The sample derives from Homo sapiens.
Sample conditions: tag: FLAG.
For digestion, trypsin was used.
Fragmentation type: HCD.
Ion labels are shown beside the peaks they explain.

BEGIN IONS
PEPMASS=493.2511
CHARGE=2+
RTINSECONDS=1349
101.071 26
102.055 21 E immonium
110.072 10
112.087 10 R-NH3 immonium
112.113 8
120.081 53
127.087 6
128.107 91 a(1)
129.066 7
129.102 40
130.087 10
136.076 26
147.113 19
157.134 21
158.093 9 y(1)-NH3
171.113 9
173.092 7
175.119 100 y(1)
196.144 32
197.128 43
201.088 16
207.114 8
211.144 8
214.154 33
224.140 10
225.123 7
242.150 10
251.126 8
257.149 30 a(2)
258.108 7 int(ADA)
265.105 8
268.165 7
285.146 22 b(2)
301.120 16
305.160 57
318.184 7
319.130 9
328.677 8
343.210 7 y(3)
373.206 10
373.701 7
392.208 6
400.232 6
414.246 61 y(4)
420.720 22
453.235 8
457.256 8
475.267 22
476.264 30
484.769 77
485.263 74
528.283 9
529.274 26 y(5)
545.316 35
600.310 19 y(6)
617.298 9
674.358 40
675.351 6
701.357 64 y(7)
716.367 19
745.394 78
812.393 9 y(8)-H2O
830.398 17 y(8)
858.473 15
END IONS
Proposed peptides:
1. (ac)-LETADAPAR	99%
Mods: acetylation on the N-terminus; Protein's organism: Homo sapiens; Observed mass: 984.488 Da; Stretches of unproven order: P7-A8